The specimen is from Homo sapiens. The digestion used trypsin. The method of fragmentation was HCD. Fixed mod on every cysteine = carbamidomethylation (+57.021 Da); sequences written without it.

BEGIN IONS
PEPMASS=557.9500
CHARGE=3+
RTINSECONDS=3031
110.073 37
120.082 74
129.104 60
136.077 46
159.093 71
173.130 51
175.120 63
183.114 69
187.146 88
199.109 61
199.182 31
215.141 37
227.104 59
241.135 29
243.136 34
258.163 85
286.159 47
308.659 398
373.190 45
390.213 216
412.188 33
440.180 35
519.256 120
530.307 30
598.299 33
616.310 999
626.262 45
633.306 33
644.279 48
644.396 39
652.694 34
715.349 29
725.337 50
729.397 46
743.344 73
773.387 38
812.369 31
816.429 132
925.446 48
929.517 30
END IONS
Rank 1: WVEGN[Deamidated]GVLSLPEGTGR, probable, 90%
Modifications: deamidation on N5
Chemical formula: C73H114N20O25
Mass error: +1.1 ppm
Cleavages seen: 9 of 15
Source protein: Polyunsaturated fatty acid lipoxygenase ALOX15 (ALOX15, P16050)
Residues: 99-114
Neutral mass: 1670.828 Da
Stretches of unproven order: W1-V2, E3-G6, G13-G15
Marked peaks:
ion	m/z
imm(W)	159.093
y1	175.120
internal-PE-CO	199.109
internal-PE	227.104
a2	258.163
b2	286.159
y6 2+	308.659
y4-NH3	373.190
y4	390.213
y5	519.256
y6-H2O	598.299
y6	616.310
b6-H2O	626.262
b6	644.279
a7	715.349
b7-H2O	725.337
y7	729.397
b7	743.344
y8	816.429
b9-H2O	925.446
y9	929.517